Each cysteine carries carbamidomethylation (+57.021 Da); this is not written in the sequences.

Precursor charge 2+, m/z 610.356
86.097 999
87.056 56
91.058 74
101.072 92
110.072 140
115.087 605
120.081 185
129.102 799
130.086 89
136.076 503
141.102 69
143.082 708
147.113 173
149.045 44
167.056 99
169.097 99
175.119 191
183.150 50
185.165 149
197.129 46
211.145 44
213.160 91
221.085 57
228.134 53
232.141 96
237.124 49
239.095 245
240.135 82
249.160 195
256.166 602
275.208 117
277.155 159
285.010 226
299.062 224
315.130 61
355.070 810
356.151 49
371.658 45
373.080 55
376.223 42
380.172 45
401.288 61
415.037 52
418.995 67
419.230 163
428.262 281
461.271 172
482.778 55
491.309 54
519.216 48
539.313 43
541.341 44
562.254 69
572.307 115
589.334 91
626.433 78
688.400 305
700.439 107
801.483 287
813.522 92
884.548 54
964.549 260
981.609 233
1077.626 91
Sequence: [Carbamyl]-VLYLVQGEKK (confidence 99%)
Monoisotopic mass: 1218.6972 Da; Explained intensity: 62%; Source protein: Dynactin subunit 4 (DCTN4, Q9UJW0); Residues: 10-19; Organism: Homo sapiens
Annotated peaks: 86.10 (immonium L/I); 101.07 (immonium Q); 115.09 (a(1)); 129.10 (y(1)-18); 130.09 (y(1)-17); 136.08 (immonium Y); 143.08 (b(1)); 147.11 (y(1)); 185.17 (internal LV-28); 213.16 (internal LV); 228.13 (internal VQ); 249.16 (internal LY-28); 256.17 (b(2)); 275.21 (y(2)); 277.16 (internal LY); 315.13 (internal QGE); 376.22 (internal YLV); 419.23 (b(3)); 461.27 (y(4)); 482.78 (y(8)^2); 539.31 (y(9)^2); 572.31 (y(5)-17); 589.33 (y(5)); 688.40 (y(6)); 801.48 (y(7)); 964.55 (y(8)); 1077.63 (y(9))

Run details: Sample origin: Homo sapiens. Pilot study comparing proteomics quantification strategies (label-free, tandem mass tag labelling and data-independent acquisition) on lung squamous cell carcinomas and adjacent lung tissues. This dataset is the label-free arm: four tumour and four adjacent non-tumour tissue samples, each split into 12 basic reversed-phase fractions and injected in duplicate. Sample details: material: lung tissue; clinical group: lung squamous cell carcinoma tumor; method: label-free LC-MS/MS, Q Exactive, basic reversed-phase fractionation; fraction: bRPLC fraction 06. Peptides were produced with trypsin as the protease. Fragmentation was carried out by HCD.